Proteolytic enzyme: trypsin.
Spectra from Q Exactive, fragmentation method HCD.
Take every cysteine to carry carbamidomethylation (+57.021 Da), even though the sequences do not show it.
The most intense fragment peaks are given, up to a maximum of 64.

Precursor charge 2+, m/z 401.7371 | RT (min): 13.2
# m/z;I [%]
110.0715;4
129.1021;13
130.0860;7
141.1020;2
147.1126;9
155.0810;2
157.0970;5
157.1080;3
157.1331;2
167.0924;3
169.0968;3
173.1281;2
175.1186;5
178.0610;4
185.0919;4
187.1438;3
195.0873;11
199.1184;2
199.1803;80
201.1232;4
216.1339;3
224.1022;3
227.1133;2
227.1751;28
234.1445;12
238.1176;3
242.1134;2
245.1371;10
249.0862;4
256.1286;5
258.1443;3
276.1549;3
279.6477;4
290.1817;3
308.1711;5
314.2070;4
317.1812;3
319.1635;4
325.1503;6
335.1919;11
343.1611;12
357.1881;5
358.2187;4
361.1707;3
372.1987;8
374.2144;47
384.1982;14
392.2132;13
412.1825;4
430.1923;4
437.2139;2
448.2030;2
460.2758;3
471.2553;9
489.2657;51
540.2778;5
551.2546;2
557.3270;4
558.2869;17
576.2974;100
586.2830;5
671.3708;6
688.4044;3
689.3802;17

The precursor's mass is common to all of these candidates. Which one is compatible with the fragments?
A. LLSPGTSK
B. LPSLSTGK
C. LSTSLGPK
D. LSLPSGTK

Candidate A, LLSPGTSK. Ion matches (b and y): 10 for A, 3 for B, 3 for C and 7 for D.

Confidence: 0.99
Peak annotations: y1-H2O+ (129.1021), y1-NH3+ (130.0860), y1+ (147.1126), int(PG) (155.0810), int(SP-CO) (157.0970), int(LS-CO) (173.1281), int(SP) (185.0919), a2+ (199.1803), int(LS) (201.1232), y2-H2O+ (216.1339), int(SPG-H2O) (224.1022), b2+ (227.1751), y2+ (234.1445), int(PGT-H2O) (238.1176), int(SPG) (242.1134), y5++ (245.1371), int(PGT) (256.1286), y6-H2O++ (279.6477), b3+ (314.2070), y3-H2O+ (317.1812), y3+ (335.1919), int(SPGT) (343.1611), y4+ (392.2132), y5-H2O+ (471.2553), y5+ (489.2657), y6-H2O+ (558.2869), y6+ (576.2974), y7-H2O+ (671.3708), y7+ (689.3802)